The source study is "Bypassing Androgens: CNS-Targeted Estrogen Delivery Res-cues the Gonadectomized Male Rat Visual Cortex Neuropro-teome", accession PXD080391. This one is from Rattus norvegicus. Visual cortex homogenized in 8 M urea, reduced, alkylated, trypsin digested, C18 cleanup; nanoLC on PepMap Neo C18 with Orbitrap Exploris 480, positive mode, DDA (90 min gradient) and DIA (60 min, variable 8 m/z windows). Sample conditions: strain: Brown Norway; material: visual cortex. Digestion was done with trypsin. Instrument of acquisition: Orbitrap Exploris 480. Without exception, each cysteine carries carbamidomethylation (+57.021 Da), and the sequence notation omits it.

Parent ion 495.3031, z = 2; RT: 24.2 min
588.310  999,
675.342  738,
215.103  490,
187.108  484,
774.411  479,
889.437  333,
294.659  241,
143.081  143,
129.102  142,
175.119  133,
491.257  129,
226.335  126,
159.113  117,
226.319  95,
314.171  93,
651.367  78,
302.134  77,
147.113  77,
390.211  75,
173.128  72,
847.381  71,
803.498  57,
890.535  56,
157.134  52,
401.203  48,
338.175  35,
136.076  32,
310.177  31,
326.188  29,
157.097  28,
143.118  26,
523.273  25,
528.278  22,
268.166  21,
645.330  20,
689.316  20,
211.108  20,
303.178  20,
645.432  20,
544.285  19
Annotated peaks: 147.11: y1; 645.43: y6; 803.50: y8; 890.54: y9; 187.11: b2; 129.10: y1-H2O; 159.11: a2
Possible identities:
1. VSSAGLSLKK (probable)
Chemical formula: C43H80N12O14; Mass error: -0.0 ppm; Cleavages seen: 4 of 9; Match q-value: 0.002; Protein match: Alpha-internexin (Ina, P23565); Neutral mass: 988.592 Da; Stretches of unproven order: S3-A4, G5-K9
Another precursor seems to contribute: VDVSPTSQR, charge 2, m/z 494.76; its peaks: 175.12: y1; 215.10: b2; 303.18: y2; 314.17: b3; 390.21: y3; 401.20: b4; 491.26: y4; 588.31: y5; 675.34: y6; 774.41: y7; 889.44: y8